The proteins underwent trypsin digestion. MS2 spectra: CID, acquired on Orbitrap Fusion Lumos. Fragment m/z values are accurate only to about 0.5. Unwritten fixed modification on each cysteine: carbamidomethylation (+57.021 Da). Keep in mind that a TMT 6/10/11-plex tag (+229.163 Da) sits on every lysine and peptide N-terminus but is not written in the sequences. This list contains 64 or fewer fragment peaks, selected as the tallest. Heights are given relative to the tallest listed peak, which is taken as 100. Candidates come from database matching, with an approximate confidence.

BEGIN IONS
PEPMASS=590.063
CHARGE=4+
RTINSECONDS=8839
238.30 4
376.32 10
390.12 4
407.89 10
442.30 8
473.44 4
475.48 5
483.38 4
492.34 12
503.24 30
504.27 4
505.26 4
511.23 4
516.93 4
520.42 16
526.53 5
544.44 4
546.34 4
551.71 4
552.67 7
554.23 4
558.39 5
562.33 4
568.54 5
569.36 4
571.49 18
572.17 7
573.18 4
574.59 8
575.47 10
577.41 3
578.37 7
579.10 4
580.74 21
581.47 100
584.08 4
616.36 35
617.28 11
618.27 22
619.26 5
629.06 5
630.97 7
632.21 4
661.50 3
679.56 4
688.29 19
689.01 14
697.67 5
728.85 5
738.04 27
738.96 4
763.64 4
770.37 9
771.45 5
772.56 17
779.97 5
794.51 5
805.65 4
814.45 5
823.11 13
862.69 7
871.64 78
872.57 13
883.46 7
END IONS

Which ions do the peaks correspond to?
390.12 b1; 407.89 y7++; 503.24 b2; 504.27 b2 iso1; 580.74 b14+++; 581.47 y16+++; 616.36 b3; 617.28 b3 iso1; 618.27 y5; 619.26 y5 iso1; 630.97 y11++; 688.29 y12++; 738.04 y13++; 770.37 b5; 771.45 b5 iso1; 772.56 b12++; 794.51 y14++; 823.11 y15++; 871.64 y16++; 883.46 b6

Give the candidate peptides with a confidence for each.
CILPGLVDAHTHPVWAGER
Confidence: confident
Also possible: none

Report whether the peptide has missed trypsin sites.
No site was missed.

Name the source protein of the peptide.
Probable imidazolonepropionase (Amdhd1, D4AAV1), residues 163 to 181.

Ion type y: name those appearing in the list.
y5, y7, y11, y12, y13, y14, y15 and y16.